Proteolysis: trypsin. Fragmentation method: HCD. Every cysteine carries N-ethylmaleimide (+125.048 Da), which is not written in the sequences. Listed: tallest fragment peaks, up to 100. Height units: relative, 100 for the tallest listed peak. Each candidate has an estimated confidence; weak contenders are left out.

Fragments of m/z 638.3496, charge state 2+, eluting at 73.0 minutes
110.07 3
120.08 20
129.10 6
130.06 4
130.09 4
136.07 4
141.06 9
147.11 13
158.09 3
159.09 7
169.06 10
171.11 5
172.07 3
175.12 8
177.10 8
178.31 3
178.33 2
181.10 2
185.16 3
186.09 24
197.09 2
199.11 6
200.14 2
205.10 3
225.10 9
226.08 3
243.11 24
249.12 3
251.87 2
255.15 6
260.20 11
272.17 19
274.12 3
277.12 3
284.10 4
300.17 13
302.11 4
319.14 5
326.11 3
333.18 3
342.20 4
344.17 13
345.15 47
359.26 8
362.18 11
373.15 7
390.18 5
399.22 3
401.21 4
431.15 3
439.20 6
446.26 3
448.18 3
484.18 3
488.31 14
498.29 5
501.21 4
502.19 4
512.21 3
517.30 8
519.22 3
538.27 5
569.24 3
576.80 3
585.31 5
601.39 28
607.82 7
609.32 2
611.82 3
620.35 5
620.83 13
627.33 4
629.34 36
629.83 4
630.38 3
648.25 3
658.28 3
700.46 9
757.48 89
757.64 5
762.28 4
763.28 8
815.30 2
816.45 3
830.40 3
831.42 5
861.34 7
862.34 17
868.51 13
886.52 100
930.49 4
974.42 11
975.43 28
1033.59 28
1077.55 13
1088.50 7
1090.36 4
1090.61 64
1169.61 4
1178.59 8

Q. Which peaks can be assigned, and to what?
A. 147.11 y1 +K, 260.20 y2 +I, 359.26 y3 +V, 488.31 y4 +E, 601.39 y5 +I, 700.46 y6 +V, 757.48 y7 +G, 886.52 y8 +E, 1033.59 y9 +F, 517.30 y9 2+, 1090.61 y10 +G, 186.09 b2 +AN, 243.11 b3 +G, 390.18 b4 +F, 519.22 b5 +E, 129.10 y1-H2O, 130.09 y1-NH3, 868.51 y8-H2O, 169.06 b2-NH3, 225.10 b3-H2O, 226.08 b3-NH3, 373.15 b4-NH3, 501.21 b5-H2O, 502.19 b5-NH3, 658.28 b7-NH3, 158.09 a2, 362.18 a4, 629.34 prec-H2O 2+, 172.07 NG internal, 177.10 GF-CO internal, 205.10 GF internal, 249.12 FE-CO internal, 277.12 FE internal, 319.14 NGF internal, 342.20 VIE internal, 399.22 EGVI internal, 120.08 imm. F

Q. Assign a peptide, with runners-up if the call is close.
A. ANGFEGVIEVIK, high, 99%